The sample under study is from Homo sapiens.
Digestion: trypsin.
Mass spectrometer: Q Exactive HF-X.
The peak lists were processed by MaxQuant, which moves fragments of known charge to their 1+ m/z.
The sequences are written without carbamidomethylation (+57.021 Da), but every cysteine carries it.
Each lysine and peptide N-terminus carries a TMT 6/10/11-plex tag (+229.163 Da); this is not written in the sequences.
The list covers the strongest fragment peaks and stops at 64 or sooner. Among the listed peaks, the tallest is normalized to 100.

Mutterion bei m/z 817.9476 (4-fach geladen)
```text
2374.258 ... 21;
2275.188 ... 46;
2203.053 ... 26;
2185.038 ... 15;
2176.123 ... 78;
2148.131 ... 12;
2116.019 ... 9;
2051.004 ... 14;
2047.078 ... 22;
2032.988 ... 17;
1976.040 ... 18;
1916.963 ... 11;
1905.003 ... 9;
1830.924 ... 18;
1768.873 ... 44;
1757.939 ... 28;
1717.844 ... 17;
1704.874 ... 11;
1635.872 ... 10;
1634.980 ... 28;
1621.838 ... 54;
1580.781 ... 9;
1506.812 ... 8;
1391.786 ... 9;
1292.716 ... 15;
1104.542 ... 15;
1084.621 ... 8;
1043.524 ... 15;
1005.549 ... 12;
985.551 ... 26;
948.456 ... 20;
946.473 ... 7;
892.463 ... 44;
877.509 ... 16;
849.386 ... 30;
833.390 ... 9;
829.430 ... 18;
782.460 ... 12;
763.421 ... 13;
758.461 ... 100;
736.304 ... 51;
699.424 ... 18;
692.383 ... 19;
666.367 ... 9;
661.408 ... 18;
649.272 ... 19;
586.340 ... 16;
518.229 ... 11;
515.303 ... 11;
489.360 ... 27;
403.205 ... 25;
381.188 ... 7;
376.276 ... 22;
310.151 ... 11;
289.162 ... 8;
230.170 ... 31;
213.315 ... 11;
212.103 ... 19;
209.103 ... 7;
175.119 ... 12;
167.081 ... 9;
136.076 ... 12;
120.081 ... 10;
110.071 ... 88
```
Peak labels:
376.28 → y1 +K
489.36 → y2 +L
661.41 → y4 +GD
758.46 → y5 +P
666.37 → b4
829.43 → b5 +Y
1043.52 → b7 +VD
1757.94 → b11
1905.00 → b12 +F
1976.04 → b13 +A
2047.08 → b14 +A
2176.12 → b15 +E
2275.19 → b16 +V
2374.26 → b17 +V
877.51 → y6-H2O
2148.13 → a15
110.07 → imm(H)
120.08 → imm(F)
136.08 → imm(Y)
230.17 → whole tag
Candidates:
* TYTAYVDLEKDFAAEVVHPGDLK: high, 99%
Chemical formula: C142[13C]12H237N30[15N]3O44; Calculated monoisotopic mass: 3267.7636 Da; Precursor error: -0.7 ppm; Intensity explained: 44%; Cleavages seen: 14 of 22; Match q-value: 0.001; Species: Homo sapiens